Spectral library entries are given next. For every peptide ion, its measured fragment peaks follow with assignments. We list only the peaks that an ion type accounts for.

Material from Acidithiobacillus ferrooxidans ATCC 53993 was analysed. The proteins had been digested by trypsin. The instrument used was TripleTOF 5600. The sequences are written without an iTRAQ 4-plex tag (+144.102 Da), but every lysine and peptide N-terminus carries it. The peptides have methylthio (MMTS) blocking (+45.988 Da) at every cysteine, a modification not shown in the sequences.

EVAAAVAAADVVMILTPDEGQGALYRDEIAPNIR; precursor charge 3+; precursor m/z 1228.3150
* 246.158 -> 13 = a1
* 274.154 -> 27 = b1
* 286.137 -> 6 = int. ADV
* 345.228 -> 11 = a2
* 373.217 -> 26 = b2
* 385.211 -> 8 = y3-17
* 416.259 -> 10 = a3
* 444.256 -> 64 = b3
* 482.274 -> 11 = y4-17
* 499.293 -> 29 = y4
* 515.293 -> 94 = b4
* 570.326 -> 19 = y5
* 586.324 -> 100 = b5
* 657.400 -> 12 = a6
* 683.418 -> 21 = y6
* 685.399 -> 36 = b6
* 756.431 -> 38 = b7
* 812.457 -> 35 = y7
* 827.467 -> 18 = b8
* 898.502 -> 11 = b9
* 909.488 -> 7 = y8-18
* 927.470 -> 12 = y8
* 1013.532 -> 16 = b10
* 1112.597 -> 10 = b11
* 1171.102 -> 7 = y21^2
* 1286.153 -> 8 = y23^2
* 1335.694 -> 21 = y24^2
* 1342.680 -> 9 = b13
* 1413.711 -> 6 = y12-17
* 1470.775 -> 8 = y13-17
* 1499.758 -> 29 = y28^2
* 1549.314 -> 21 = y29^2
* 1584.822 -> 18 = y30^2
* 1620.320 -> 9 = y31^2
* 1655.869 -> 19 = y32^2
* 1672.858 -> 16 = y15
* 1705.367 -> 7 = y33^2
* 1783.873 -> 9 = y16-18
* 1801.889 -> 39 = y16
* 2472.223 -> 17 = y22
* 2785.417 -> 27 = y25
* 2856.418 -> 33 = y26
* 2927.431 -> 40 = y27
Confidence: secure, 99%